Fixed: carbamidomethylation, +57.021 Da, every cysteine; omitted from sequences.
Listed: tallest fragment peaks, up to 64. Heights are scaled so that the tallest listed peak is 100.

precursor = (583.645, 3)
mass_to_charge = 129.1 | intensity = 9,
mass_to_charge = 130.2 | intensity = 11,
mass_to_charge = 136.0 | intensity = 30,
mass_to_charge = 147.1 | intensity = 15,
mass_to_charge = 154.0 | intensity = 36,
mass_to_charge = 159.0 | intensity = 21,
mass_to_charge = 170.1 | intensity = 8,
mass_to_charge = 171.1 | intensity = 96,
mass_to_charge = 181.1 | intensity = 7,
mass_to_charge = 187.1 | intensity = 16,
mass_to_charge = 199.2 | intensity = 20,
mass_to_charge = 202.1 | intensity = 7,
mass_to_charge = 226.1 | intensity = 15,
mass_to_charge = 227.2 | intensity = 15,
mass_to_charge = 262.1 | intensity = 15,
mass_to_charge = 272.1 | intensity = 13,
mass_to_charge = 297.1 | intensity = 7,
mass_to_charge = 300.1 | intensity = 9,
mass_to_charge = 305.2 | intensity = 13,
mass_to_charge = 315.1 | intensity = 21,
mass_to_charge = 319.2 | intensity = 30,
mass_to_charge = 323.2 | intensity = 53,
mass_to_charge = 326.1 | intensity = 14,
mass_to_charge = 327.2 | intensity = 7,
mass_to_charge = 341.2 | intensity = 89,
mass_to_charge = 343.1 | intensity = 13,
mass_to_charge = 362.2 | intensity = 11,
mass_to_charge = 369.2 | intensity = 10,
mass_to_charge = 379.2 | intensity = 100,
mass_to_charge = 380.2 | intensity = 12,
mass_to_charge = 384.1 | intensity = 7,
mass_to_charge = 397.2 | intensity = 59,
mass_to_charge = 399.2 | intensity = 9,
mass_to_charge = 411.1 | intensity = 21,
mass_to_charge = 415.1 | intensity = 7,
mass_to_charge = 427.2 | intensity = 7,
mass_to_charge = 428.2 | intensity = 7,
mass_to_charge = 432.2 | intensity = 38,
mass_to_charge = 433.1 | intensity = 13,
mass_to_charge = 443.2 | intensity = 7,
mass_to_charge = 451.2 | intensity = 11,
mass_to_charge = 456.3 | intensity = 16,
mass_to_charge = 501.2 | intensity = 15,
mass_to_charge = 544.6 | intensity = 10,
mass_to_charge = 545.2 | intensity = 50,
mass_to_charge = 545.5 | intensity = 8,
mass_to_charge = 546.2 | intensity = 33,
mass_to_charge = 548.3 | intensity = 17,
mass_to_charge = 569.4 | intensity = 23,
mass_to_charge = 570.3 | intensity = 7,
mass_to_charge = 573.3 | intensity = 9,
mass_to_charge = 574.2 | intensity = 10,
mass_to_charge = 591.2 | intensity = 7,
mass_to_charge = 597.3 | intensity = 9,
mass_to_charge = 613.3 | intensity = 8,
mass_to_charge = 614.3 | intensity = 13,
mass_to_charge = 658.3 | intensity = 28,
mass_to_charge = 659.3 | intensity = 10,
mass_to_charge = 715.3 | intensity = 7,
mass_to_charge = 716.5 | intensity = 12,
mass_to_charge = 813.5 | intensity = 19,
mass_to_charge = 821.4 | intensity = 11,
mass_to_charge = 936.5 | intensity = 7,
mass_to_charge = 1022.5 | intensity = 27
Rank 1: DAQWLLSNYLLLGDK
Conf.: 0.99
PTMs: none; Share of listed intensity explained: 31%; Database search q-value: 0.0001; From protein: Methyltransferase type 11 (Tery_2390, Q112G6); Observed mass: 1747.913 Da
Assigned peaks:
136.0 Imm-Y
147.1 y1
159.0 Imm-W
187.1 b2
262.1 y2
297.1 b3-H2O
315.1 b3
319.2 y3
411.1 y7(2+)
415.1 y4-NH3
432.2 y4
433.1 y4 isotope
501.2 b4
545.2 y5
597.3 b5-NH3
614.3 b5
658.3 y6
821.4 y7
1022.5 y9

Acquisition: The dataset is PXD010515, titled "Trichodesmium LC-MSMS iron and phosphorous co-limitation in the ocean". The sample is from Trichodesmium erythraeum IMS101. Conditions of this sample: strain: IMS101. The peptides result from digestion with trypsin. Data were collected on Orbitrap Fusion. Expect fragment mass errors of up to 0.5 m/z.